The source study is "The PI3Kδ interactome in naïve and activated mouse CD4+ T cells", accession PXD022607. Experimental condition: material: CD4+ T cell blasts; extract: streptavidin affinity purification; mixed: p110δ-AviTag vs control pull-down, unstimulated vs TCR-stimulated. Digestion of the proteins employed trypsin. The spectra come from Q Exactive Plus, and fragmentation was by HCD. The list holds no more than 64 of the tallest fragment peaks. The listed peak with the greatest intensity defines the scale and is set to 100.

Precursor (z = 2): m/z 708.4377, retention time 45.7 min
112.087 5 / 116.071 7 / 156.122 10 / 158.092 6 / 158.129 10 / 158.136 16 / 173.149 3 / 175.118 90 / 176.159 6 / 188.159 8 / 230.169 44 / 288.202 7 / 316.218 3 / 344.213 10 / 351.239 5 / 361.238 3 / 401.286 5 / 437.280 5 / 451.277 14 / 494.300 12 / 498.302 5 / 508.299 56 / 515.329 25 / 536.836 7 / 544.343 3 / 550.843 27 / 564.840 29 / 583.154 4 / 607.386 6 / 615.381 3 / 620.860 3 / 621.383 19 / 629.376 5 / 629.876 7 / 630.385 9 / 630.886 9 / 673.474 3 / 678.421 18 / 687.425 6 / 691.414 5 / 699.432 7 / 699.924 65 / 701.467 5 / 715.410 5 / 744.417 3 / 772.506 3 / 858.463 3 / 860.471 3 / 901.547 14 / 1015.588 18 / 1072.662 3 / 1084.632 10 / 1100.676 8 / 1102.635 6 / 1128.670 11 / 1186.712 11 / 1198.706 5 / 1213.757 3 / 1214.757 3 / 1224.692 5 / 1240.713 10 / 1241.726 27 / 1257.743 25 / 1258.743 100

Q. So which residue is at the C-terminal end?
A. Arginine [R].

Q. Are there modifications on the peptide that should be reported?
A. Yes, record a TMT 6/10/11-plex tag on the N-terminus and a TMT 6/10/11-plex tag on K2.

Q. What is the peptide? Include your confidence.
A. (+229.16)-NK(+229.16)AENLLR
Match confidence: 0.99

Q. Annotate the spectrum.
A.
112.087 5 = immonium R-NH3 / 116.071 7 = n/a / 156.122 10 = n/a / 158.092 6 = y1-NH3 / 158.129 10 = n/a / 158.136 16 = n/a / 173.149 3 = n/a / 175.118 90 = y1 / 176.159 6 = n/a / 188.159 8 = n/a / 230.169 44 = whole tag / 288.202 7 = y2 / 316.218 3 = a1 / 344.213 10 = b1 / 351.239 5 = n/a / 361.238 3 = n/a / 401.286 5 = y3 / 437.280 5 = n/a / 451.277 14 = b4++ / 494.300 12 = n/a / 498.302 5 = y4-NH3 / 508.299 56 = b5++ / 515.329 25 = y4 / 536.836 7 = y7++ / 544.343 3 = n/a / 550.843 27 = n/a / 564.840 29 = b6++ / 583.154 4 = n/a / 607.386 6 = n/a / 615.381 3 = n/a / 620.860 3 = n/a / 621.383 19 = b7++ / 629.376 5 = n/a / 629.876 7 = n/a / 630.385 9 = n/a / 630.886 9 = n/a / 673.474 3 = a2 / 678.421 18 = n/a / 687.425 6 = n/a / 691.414 5 = n/a / 699.432 7 = p-H2O++ / 699.924 65 = p-NH3++ / 701.467 5 = b2 / 715.410 5 = y6 / 744.417 3 = n/a / 772.506 3 = b3 / 858.463 3 = n/a / 860.471 3 = n/a / 901.547 14 = b4 / 1015.588 18 = b5 / 1072.662 3 = y7 / 1084.632 10 = n/a / 1100.676 8 = a6 / 1102.635 6 = n/a / 1128.670 11 = b6 / 1186.712 11 = n/a / 1198.706 5 = n/a / 1213.757 3 = n/a / 1214.757 3 = n/a / 1224.692 5 = n/a / 1240.713 10 = n/a / 1241.726 27 = n/a / 1257.743 25 = n/a / 1258.743 100 = n/a

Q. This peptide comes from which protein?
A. Phosphatidylinositol 3-kinase regulatory subunit alpha (Pik3r1, P26450), residues 632 to 639.

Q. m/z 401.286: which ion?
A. The ion at m/z 401.286 is y3, corresponding to the last 3 residues (LLR), charge 1+.